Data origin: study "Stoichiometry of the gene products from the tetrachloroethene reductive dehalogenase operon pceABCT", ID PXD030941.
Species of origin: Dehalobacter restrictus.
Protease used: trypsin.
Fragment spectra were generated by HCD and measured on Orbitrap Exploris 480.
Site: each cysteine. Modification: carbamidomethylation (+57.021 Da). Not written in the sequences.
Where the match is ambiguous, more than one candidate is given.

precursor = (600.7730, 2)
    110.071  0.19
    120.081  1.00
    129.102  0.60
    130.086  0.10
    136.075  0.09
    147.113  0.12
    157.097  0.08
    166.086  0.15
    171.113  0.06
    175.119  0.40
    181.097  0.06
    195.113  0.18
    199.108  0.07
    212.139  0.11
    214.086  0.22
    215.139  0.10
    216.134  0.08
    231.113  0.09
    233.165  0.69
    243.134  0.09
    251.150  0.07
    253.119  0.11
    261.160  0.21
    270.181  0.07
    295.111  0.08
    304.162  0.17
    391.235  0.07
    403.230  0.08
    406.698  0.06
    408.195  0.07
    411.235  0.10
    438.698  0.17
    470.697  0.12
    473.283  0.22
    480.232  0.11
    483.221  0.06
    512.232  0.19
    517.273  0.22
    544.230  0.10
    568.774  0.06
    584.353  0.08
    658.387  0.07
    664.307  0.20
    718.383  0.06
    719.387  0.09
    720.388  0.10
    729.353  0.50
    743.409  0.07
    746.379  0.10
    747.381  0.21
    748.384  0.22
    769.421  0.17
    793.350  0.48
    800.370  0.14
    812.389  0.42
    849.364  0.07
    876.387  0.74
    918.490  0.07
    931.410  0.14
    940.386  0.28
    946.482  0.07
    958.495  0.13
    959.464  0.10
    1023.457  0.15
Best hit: LFM(+15.99)EM(+15.99)NVER
How sure: 0.99
Modifications: oxidation on M3 and oxidation on M5
Molecular formula: C50H81N13O17S2
Bond coverage: 8 of 8
Protein match: DNA-directed RNA polymerase subunit alpha (rpoA, A0A857DEH5)
Location: 136-144
Species: Dehalobacter restrictus
Observed mass: 1199.531 Da
Residues the ladder does not order: none
Marked peaks:
120.081: Imm-F
175.119: y1
233.165: a2
261.160: b2
304.162: y2
403.230: y3
408.195: b3
438.698: y7-CH4SO++
470.697: y7++
512.232: y8-CH4SO++
517.273: y4
544.230: y8++
568.774: precursor-CH4SO++
664.307: y5
729.353: y6-CH4SO
793.350: y6
876.387: y7-CH4SO
940.386: y7
1023.457: y8-CH4SO